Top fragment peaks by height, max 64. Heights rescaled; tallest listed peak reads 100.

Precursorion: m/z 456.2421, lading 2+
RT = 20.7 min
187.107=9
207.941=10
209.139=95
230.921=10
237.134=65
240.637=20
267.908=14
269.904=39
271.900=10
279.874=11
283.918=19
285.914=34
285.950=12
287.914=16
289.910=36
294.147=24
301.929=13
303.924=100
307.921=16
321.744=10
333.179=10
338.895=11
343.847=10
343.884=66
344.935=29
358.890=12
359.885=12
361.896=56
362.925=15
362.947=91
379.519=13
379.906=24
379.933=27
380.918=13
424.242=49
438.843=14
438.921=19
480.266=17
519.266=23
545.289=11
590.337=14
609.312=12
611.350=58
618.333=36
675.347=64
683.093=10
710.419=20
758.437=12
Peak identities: y2 +M[Oxidation]K (294.147), y6 (675.347), b2 +HV (237.134), b5 +GPQ (519.266), b6 +V (618.333), y6-CH4SO (611.350), y7-CH4SO (710.419), a2 (209.139), a6 (590.337), prec-CH4SO²⁺ (424.242)
Assignment: HVGPQVM[Oxidation]K
Est. probability: 0.90
PTMs: oxidation on M7; Formula: C39H66N12O11S; Monoisotopic mass: 910.4695 Da; Precursor mass error: +0.2 ppm; Matched intensity: 34%; Bonds covered: 3 of 7; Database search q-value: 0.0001; Taxon: Chaetomium thermophilum; Order taken from the database: H1-V2, G3-Q5, M7-K8

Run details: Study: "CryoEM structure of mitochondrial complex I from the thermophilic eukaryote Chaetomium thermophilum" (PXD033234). Organism(s): Thermochaetoides thermophila. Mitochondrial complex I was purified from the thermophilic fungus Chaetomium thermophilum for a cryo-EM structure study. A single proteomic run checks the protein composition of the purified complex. Sample details: material: purified mitochondrial complex I. Digestion: trypsin. Fragmentation was carried out by HCD, with Orbitrap Fusion Lumos as the instrument.